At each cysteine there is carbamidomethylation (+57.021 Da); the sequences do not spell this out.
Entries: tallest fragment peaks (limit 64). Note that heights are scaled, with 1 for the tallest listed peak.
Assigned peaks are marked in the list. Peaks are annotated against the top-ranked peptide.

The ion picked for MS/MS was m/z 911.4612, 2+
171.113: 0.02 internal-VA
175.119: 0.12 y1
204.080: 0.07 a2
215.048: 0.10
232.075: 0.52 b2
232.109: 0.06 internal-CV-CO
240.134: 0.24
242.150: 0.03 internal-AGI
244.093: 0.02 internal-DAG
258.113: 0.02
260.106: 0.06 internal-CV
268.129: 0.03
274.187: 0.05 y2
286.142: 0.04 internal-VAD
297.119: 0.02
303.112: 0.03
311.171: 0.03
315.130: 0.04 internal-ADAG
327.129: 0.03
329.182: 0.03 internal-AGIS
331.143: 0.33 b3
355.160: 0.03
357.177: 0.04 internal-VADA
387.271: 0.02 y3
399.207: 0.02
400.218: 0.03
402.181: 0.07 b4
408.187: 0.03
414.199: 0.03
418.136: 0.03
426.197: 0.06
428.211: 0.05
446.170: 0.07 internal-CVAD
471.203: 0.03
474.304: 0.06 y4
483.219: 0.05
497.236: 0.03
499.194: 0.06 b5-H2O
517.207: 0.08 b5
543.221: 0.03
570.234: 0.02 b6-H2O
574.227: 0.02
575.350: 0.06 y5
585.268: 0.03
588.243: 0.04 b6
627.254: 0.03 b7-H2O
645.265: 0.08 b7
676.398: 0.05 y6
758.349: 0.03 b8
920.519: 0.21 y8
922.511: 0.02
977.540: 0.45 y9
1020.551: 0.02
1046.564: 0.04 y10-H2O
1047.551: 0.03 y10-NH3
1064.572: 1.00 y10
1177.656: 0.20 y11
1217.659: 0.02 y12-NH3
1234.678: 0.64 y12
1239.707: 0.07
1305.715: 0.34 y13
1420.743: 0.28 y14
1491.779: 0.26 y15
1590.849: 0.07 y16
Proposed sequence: ACVADAGISGPFTTSLVR
Match confidence: 0.99
Also possible: nothing close
Molecular formula: C78H128N22O26S; Calculated monoisotopic mass: 1820.9091 Da; Intensity explained: 84%; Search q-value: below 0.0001; Residues whose order the peaks leave open: A1-C2, P11-F12

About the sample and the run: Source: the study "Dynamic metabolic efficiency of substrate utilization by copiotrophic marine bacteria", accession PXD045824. The study's record names Alteromonas macleodii and Ruegeria pomeroyi DSS-3. Proteins were digested with trypsin. Acquired on Orbitrap Fusion.